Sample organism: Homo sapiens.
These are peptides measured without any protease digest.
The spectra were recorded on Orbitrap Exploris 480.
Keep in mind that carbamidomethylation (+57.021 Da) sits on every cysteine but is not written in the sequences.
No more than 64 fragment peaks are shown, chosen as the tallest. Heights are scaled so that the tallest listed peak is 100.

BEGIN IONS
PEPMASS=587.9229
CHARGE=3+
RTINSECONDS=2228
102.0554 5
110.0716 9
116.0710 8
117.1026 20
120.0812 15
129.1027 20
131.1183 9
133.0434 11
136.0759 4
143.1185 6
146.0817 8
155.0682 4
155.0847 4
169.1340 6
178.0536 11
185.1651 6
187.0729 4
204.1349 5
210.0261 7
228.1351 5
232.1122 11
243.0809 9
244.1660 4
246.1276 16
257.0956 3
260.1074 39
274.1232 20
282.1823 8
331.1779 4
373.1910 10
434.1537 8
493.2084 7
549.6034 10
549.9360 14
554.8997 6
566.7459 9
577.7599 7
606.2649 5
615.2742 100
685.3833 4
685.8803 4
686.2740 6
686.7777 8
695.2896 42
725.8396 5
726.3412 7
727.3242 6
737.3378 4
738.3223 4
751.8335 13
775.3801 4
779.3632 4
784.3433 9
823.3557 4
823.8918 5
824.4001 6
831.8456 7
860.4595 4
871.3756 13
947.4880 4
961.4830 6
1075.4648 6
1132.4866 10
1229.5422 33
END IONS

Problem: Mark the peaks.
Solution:
m/z 204.1349: y2
m/z 493.2084: y4
m/z 727.3242: y6
m/z 784.3433: y7
m/z 871.3756: y8
m/z 1075.4648: y10
m/z 566.7459: y11 2+
m/z 1229.5422: y12
m/z 615.2742: y12 2+
m/z 695.2896: y13 2+
m/z 751.8335: y14 2+
m/z 831.8456: y15 2+
m/z 554.8997: y15 3+
m/z 260.1074: b2
m/z 373.1910: b3
m/z 1132.4866: b11
m/z 606.2649: y12-H2O 2+
m/z 686.7777: y13-NH3 2+
m/z 232.1122: a2
m/z 246.1276: CL-CO internal
m/z 274.1232: CL internal
m/z 434.1537: CLC internal
m/z 102.0554: imm(E)
m/z 110.0716: imm(H)
m/z 120.0812: imm(F)
m/z 133.0434: imm(C(cam))

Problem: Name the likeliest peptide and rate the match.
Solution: VCLCPGGFSGPHCEKG (prob. 0.99)